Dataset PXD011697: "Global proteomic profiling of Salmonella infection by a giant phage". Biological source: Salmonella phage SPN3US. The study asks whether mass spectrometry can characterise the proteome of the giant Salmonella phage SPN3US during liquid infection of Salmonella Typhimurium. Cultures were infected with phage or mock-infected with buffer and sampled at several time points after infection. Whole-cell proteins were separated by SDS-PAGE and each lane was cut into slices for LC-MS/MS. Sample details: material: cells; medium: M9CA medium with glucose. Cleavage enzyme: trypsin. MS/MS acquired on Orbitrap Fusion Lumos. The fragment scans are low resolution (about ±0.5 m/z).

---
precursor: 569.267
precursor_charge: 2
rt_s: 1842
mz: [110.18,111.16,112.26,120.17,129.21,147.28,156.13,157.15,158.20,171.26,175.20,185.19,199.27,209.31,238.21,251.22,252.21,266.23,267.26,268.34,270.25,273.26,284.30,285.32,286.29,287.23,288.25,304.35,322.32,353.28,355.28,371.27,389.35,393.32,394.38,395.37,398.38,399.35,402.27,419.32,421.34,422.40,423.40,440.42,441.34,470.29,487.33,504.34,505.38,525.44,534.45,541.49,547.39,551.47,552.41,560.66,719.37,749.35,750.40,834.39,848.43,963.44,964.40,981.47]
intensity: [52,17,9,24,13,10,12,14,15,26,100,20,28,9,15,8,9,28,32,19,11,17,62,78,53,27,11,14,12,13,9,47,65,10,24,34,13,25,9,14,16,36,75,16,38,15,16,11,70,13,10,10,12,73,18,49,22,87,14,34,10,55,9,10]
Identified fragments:
157.15  y1-H2O
175.20  y1
304.35  b2
371.27  y3-H2O
389.35  y3
402.27  b3-NH3
419.32  b3
504.34  y4
560.66  precursor-H2O^2
719.37  y6
749.35  b6
750.40  b6 iso1
834.39  y7
848.43  b7
963.44  b8
964.40  b8 iso1
Top hit: FRDTNDVDR (prob. 0.99)
Formula: C46H72N16O18 | Monoisotopic mass: 1136.5210 Da | Cleavages seen: 6 of 8 | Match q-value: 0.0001 | Species: Salmonella phage | Order not shown by the fragments: F1-R2, T4-N5